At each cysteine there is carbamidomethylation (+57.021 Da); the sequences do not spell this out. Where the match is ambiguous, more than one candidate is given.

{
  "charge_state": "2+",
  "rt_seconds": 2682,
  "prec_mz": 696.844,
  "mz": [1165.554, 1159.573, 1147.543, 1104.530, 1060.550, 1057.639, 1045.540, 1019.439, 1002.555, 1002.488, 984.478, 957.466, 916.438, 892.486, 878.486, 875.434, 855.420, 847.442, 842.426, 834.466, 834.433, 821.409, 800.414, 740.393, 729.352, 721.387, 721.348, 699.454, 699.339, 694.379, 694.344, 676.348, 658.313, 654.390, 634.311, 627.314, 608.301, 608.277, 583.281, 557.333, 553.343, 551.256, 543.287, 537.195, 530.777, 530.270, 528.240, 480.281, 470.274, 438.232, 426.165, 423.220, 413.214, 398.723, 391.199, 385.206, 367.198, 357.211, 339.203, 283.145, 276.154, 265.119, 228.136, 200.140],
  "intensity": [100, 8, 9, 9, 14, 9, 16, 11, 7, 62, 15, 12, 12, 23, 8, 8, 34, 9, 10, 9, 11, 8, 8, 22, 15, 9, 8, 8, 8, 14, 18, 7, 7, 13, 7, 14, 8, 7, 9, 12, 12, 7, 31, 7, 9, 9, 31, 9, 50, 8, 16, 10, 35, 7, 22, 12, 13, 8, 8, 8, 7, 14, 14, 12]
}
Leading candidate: NIYFDLVDHEK (99%)
PTMs: none
Elemental formula: C64H93N15O20
Share of listed intensity explained: 43%
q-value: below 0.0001
Assignments: a2 at 200.140; b2 at 228.136; y2 at 276.154; b3 at 391.199; y3 at 413.214; int(YFD) at 426.165; y4 at 528.240; y9(2+) at 583.281; y5 at 627.314; y6 at 740.393; b7-H2O at 847.442; y7 at 855.420; y8-H2O at 984.478; y8 at 1002.488; y9-H2O at 1147.543; y9 at 1165.554

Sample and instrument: The sample under study is from Arabidopsis thaliana. Recorded for this sample: extract: IgG bead affinity purification, in-gel tryptic digest. Proteolytic enzyme: trypsin. Mass spectrometer: maXis.